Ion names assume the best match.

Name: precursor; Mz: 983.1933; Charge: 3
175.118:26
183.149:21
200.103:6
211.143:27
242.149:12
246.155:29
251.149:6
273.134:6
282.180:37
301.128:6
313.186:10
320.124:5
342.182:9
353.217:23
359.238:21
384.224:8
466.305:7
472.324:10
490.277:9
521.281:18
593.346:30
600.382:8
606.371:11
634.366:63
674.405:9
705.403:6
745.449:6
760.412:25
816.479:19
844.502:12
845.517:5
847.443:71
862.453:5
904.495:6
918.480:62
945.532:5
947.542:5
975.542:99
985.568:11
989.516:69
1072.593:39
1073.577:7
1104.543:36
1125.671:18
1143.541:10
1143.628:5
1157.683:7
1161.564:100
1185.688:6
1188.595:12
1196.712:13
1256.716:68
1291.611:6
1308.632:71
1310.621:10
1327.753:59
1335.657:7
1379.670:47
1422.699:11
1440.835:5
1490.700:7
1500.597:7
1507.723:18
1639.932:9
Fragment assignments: 175.118: y1 +R, 246.155: y2 +A, 359.238: y3 +L, 472.324: y4 +L, 600.382: y5 +Q, 760.412: y6 +C(+57.02), 847.443: y7 +S, 918.480: y8 +A, 989.516: y9 +A, 1104.543: y10 +D, 1161.564: y11 +G, 1308.632: y12 +F, 1379.670: y13 +A, 1507.723: y14 +Q, 384.224: b4, 521.281: b5 +H, 634.366: b6 +L, 844.502: b8 +PL, 975.542: b9 +M, 1072.593: b10 +P, 1185.688: b11 +L, 593.346: b11++, 1256.716: b12 +A, 1327.753: b13 +A, 1440.835: b14 +L, 1639.932: b16 +QA, 1291.611: y12-NH3, 1490.700: y14-NH3, 606.371: a6, 947.542: a9, 1157.683: a11, 183.149: internal-LP-CO, 200.103: internal-AQ, 211.143: internal-LP, 242.149: internal-QL, 251.149: internal-LH, 282.180: internal-PLA, 313.186: internal-AQL, 320.124: internal-FGD, 342.182: internal-PLM, 353.217: internal-PLAA
Sequence: AAQLHLPLMPLAALQAFGDAASC(+57.02)QLLAR
ID confidence: 99%
Other candidates: none
PTMs: carbamidomethylation on C23; Formula: C131H215N37O36S2; Precursor error: +0.3 ppm; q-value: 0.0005; From protein: 40-kDa huntingtin-associated protein (LOC113837507, A0A8C2LUP6); Taxon: Cricetulus griseus; Precursor neutral mass: 2946.558 Da; Order not fixed by the main ion series: A1-L4, P7-L8

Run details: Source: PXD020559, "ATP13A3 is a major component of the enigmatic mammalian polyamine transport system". The origin of the sample is Cricetulus griseus. Recorded for this sample: strain: CHO cells; material: cells; extract: membrane fraction. The proteins were cleaved with trypsin. MS instrument: Q Exactive HF. Fragment m/z values are singly charged equivalents where a charge could be assigned, and as recorded otherwise.